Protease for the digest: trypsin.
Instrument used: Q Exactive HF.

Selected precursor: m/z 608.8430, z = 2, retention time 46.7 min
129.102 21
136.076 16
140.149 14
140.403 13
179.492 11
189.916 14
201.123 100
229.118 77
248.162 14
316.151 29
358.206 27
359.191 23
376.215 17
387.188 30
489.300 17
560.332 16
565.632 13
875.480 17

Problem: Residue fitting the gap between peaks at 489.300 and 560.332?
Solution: The gap amounts to 71.032; the matching residue is alanine (A) at residue mass 71.037.

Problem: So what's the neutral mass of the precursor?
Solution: Mass (neutral) 1215.671 Da, computed as (m/z − 1.00728) × 2.

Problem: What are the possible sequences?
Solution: VEISDLAIQTK
Conf.: 99%

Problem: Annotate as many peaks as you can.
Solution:
  129.102 y1-H2O
  201.123 a2
  229.118 b2
  248.162 y2
  316.151 internal ISD
  358.206 y3-H2O
  359.191 y3-NH3
  376.215 y3
  387.188 internal SDLA
  489.300 y4
  560.332 y5
  875.480 y8